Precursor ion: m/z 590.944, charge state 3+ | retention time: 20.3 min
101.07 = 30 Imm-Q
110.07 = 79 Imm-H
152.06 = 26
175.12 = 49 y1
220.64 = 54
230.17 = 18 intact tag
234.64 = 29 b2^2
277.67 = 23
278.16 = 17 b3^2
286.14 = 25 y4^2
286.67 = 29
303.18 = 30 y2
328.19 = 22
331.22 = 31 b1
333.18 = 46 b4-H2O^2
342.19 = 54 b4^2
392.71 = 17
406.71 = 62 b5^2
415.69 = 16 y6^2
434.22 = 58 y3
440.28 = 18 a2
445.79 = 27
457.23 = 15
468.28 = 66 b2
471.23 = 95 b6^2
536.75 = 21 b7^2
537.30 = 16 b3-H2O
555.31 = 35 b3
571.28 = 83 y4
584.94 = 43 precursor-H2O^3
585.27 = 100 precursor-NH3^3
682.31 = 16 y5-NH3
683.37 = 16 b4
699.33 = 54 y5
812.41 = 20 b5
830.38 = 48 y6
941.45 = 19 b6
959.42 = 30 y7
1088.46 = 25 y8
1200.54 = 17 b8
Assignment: [TMT6plex]-THSQEEMQHMQR (highly likely)
Modifications: a TMT 6/10/11-plex tag on the N-terminus
Chemical formula: C68[13C]4H116N23[15N]O24S2
Calculated monoisotopic mass: 1769.8140 Da
Bond coverage: 11 of 11
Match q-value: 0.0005
Precursor neutral mass: 1769.810 Da

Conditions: Enzyme used for proteolysis: trypsin. Fragmentation by HCD.